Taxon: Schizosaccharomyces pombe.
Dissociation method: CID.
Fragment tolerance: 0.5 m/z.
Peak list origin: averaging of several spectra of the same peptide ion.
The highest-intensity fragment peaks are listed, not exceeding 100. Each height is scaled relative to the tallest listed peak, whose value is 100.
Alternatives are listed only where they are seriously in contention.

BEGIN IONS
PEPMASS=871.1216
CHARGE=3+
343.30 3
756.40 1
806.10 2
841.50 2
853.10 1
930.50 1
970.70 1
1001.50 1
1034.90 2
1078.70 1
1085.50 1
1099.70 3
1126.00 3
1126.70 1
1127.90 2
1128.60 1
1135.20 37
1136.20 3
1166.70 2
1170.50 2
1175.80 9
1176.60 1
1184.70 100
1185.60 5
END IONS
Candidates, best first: {"VTAYLSSPSHIEIIVAEEEEAVPK": "fairly confident"}
Formula: C117H187N27O40
Calculated monoisotopic mass: 2610.3429 Da
Cleavages seen: 3 of 23
Order not shown by the fragments: V1-E20, P23-K24
Peak assignments: 1184.70: b22++, 1135.20: b21++, 1175.80: b22-H2O++, 1126.00: b21-H2O++, 343.30: y3, 1099.70: b20++